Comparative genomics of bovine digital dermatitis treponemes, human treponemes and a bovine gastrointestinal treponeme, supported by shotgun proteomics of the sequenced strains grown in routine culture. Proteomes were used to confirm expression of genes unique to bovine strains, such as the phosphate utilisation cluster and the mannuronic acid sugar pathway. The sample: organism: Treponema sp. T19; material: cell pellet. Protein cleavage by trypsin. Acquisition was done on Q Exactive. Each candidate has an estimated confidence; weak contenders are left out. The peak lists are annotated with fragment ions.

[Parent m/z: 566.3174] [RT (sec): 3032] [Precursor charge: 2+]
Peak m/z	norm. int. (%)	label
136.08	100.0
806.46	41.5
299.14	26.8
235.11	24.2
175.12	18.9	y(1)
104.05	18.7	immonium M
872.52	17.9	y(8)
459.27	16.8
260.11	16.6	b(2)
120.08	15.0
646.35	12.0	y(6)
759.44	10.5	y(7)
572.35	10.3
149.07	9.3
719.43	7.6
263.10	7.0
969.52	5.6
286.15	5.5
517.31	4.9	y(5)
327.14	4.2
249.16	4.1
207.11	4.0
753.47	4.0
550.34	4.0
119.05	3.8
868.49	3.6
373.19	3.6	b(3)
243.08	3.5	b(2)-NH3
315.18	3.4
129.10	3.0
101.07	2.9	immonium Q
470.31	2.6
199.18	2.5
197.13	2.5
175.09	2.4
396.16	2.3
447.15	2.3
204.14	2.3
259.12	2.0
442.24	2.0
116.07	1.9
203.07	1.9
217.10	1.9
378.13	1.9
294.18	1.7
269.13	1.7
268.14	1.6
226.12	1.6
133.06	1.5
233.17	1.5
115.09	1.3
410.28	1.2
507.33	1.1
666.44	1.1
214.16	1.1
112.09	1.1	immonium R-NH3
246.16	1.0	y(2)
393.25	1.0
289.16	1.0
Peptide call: MQLIESALAR (99%)
PTMs: none | Formula: C48H86N14O15S | Mass error: +7.5 ppm | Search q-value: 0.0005 | Protein: RNA polymerase-binding protein DksA (HMPREF9195_01494, A0AA87NPW1) | Stretches of unproven order: M1-Q2, S6-L8
Further peaks fit a co-eluting peptide: YYSFIGVQR [z=2] - b(2) 327.14, y(4) 459.27, y(5) 572.35, y(7) 806.46, y(8) 969.52